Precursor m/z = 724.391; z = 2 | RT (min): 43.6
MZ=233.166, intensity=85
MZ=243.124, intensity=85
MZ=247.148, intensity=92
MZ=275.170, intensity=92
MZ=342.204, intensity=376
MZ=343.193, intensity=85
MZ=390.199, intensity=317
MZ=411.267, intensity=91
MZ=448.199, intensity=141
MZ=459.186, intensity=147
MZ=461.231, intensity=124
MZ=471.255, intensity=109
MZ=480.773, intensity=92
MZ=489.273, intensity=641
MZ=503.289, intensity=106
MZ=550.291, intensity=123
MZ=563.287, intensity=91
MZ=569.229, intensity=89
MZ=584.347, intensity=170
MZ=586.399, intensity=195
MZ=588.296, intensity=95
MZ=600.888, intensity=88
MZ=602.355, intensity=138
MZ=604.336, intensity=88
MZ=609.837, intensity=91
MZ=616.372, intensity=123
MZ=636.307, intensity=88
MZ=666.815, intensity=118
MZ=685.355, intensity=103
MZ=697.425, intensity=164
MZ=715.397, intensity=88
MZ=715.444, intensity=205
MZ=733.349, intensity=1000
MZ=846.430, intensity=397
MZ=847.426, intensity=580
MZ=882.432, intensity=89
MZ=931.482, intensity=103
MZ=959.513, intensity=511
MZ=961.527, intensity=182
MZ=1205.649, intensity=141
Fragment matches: y2 = 275.170, y3 = 390.199, y4 = 461.231, y7 = 733.349, y8 = 846.430, y9 = 959.513, y11 = 1205.649, b3 = 342.204, b4 = 489.273, b5 = 602.355, b6 = 715.444, b4-18 = 471.255, b5-18 = 584.347, b6-18 = 697.425, precursor-18(2+) = 715.397
Candidate sequences:
1) EIVFLLGNTADQK - 99%
Modified residues: none
Formula: C65H106N16O21
Calculated mass: 1446.7718 Da
Bond coverage: 8 of 12
Source protein: Cyclic beta 1-2 glucan synthetase (BruAb1_0108, Q57FR0)
Position in protein: 2333-2345
Organism: Brucella abortus
Observed mass: 1446.767 Da
Residues whose order the peaks leave open: E1-I2, G7-T9, Q12-K13

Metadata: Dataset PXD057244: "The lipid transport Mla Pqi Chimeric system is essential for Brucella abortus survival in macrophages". Sample source (organism): Brucella abortus. Conditions of this sample: material: cell lysate; extract: Strep-tag affinity pull-down of MpcA (MagStrep XT beads). Proteins were cut into peptides with trypsin. Tandem mass spectra were obtained on timsTOF Pro.